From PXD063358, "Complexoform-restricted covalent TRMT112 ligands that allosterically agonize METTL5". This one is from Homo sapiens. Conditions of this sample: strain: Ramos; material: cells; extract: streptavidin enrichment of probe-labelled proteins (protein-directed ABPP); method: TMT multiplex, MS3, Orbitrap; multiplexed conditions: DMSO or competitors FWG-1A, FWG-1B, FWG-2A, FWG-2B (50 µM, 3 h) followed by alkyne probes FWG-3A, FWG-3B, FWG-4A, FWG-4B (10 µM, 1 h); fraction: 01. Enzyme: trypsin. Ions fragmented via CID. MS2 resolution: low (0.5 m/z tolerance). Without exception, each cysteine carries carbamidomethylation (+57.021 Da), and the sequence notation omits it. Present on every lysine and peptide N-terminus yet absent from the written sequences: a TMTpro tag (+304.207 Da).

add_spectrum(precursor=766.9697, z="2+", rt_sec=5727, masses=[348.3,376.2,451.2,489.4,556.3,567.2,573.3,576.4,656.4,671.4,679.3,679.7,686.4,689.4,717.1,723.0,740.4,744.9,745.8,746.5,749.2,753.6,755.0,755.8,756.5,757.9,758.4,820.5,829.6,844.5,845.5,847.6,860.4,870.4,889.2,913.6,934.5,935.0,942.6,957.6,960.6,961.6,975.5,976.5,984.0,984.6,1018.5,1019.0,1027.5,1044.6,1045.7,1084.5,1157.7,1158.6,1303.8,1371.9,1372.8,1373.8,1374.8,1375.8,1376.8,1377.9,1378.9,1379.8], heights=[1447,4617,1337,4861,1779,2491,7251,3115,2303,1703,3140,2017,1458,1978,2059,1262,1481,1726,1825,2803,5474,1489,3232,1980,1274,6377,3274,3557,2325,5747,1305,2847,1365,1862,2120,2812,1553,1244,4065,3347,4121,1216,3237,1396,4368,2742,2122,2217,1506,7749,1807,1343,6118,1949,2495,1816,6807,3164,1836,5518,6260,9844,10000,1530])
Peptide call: ALSLGTIPSLTR
Estimated confidence: 99%
Other candidates: none
Modified residues: only the fixed ones
Calculated mass: 1531.9258 Da
Source protein: Transmembrane protein 201 (TMEM201, Q5SNT2)
Location: 452-463
Protein's organism: Homo sapiens
Observed mass: 1531.925 Da
Order taken from the database: P8-R12
Fragment assignments: 573.3 [y5] | 686.4 [y6] | 844.5 [y8] | 957.6 [y9] | 1044.6 [y10] | 1157.7 [y11] | 376.2 [b1] | 489.4 [b2] | 576.4 [b3] | 689.4 [b4] | 746.5 [b5] | 847.6 [b6] | 960.6 [b7] | 556.3 [y5-NH3] | 671.4 [b4-H2O] | 829.6 [b6-H2O] | 942.6 [b7-H2O] | 348.3 [a1] | 757.9 [precursor-H2O++] | 845.5 [y8 13C] | 961.6 [b7 13C] | 1045.7 [y10 13C] | 1158.6 [y11 13C]